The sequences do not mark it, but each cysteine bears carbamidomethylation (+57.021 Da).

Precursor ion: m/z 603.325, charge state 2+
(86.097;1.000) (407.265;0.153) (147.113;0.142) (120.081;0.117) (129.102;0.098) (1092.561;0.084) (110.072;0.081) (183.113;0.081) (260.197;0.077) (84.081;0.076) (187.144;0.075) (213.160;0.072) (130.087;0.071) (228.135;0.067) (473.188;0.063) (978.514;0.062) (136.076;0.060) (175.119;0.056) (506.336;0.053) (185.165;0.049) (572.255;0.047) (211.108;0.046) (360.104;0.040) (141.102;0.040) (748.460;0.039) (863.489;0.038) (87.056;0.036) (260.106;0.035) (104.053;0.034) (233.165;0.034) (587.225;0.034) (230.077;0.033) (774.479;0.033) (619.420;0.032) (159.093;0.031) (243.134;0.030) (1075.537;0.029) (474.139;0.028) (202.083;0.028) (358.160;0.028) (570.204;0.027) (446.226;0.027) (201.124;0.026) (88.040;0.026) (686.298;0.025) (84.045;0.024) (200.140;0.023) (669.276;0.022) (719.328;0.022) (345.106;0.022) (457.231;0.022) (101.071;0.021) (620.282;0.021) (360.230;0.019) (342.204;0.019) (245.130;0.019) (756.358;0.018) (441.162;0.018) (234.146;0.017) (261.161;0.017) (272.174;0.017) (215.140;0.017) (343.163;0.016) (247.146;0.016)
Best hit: INDDELVFIK
Confidence in the match: 99%
Mods: none; Formula: C55H88N12O18; Theoretical neutral mass: 1204.6340 Da; Bond coverage: 9 of 9
Peak assignments: 84.045 [imm E-18], 84.081 [imm K-17], 86.097 [imm L/I], 87.056 [imm N], 88.040 [imm D], 120.081 [imm F], 129.102 [y1-18], 130.087 [y1-17], 147.113 [y1], 185.165 [internal LV-28], 200.140 [a2], 202.083 [internal ND-28], 211.108 [b2-17], 213.160 [internal LV], 215.140 [internal EL-28], 228.135 [b2], 230.077 [internal ND], 233.165 [internal FI-28], 243.134 [internal EL], 247.146 [internal VF], 260.197 [y2], 261.161 [internal FI], 342.204 [internal ELV], 343.163 [b3], 345.106 [internal NDD], 358.160 [internal DEL], 360.104 [internal DDE], 360.230 [internal LVF], 407.265 [y3], 441.162 [b4-17], 457.231 [internal DELV], 473.188 [internal DDEL], 506.336 [y4], 570.204 [b5-17], 587.225 [b5], 619.420 [y5], 748.460 [y6], 863.489 [y7], 978.514 [y8], 1075.537 [y9-17], 1092.561 [y9]

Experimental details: The sample comes from Trichuris suis. Enzymatic digestion was performed using trypsin. Note that the instrument was Q Exactive.